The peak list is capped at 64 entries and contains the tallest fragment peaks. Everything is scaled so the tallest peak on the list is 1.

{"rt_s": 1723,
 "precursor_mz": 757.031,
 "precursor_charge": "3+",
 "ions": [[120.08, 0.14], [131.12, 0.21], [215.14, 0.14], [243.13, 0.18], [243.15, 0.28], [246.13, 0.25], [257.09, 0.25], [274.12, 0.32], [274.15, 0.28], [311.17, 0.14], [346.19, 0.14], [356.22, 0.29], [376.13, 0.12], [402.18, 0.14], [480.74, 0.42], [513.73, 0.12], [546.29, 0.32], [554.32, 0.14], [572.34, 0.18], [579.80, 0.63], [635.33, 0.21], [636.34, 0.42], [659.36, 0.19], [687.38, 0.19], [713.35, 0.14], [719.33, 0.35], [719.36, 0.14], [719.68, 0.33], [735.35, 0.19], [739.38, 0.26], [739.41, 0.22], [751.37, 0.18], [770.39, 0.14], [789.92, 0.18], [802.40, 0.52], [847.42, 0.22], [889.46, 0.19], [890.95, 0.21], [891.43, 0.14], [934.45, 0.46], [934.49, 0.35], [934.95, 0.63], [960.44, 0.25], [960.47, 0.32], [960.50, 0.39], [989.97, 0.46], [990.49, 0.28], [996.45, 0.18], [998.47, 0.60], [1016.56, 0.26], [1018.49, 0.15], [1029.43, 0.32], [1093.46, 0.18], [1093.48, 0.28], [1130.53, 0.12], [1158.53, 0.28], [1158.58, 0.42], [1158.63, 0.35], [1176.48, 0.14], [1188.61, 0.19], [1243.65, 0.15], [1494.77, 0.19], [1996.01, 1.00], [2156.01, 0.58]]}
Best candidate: IC(+57.02)QSSDTPHLNTIDDLINGR
Match confidence: very high, 99%
Mods: carbamidomethylation on C2; Molecular formula: C93H153N29O35S; Theoretical neutral mass: 2268.0805 Da; Bond coverage: 13 of 19; Neutral mass: 2268.071 Da
Fragment annotation:
m/z 1996.01: y18
m/z 934.95: y17(2+) M+1
m/z 998.47: y18(2+)
m/z 2156.01: y19
m/z 802.40: y7
m/z 934.45: y17(2+)
m/z 989.97: y18-NH3(2+)
m/z 719.33: y19(3+)
m/z 719.68: y19(3+) M+1
m/z 274.12: b2
m/z 739.38: y13(2+)
m/z 1016.56: y9
m/z 246.13: a2
m/z 847.42: y15(2+)
m/z 890.95: y16(2+)
m/z 687.38: y6
m/z 572.34: y5
m/z 751.37: precursor-NH3(3+)
m/z 789.92: y14(2+)
m/z 1243.65: y11
m/z 346.19: y3
m/z 402.18: b3
m/z 376.13: int. C(+57.02)QS
m/z 513.73: b9(2+)

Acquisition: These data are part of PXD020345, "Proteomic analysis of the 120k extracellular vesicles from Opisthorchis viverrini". The biological source of the sample is Opisthorchis viverrini. The sample was digested using trypsin. The instrument in this experiment was TripleTOF 6600.